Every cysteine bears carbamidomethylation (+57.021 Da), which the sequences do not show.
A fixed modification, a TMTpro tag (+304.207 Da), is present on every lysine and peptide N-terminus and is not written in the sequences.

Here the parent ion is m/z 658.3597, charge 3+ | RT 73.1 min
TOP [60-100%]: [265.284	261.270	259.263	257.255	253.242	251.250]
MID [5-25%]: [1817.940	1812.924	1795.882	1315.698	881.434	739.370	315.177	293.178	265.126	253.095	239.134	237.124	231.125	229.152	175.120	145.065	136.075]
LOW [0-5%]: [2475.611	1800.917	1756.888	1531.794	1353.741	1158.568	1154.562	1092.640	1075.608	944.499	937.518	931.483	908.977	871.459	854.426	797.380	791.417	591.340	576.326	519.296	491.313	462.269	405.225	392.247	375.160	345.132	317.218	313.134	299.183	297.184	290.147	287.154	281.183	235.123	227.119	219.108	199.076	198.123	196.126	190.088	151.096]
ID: SVMSGDQLKEDR [90%]
Molecular formula: C70[13C]14H143N19[15N]4O28S; Calculated mass: 1972.0545 Da; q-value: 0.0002; Observed mass: 1972.057 Da
Annotated peaks: y1 at 175.120; y2 at 290.147; y6 at 1092.640; y11^2 at 791.417; b1 at 392.247; b2 at 491.313; b6 at 881.434; y6-NH3 at 1075.608

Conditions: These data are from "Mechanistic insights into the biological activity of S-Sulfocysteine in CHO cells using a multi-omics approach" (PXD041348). In terms of species, the sample is from Cricetulus griseus. Recorded for this sample: run type: fraction series; strain: CHO-K1 GS; material: cells; extract: tryptic peptides, high pH reversed-phase fraction; fraction: fraction 2. Peptides were generated by digestion with trypsin. Instrument used: timsTOF Pro.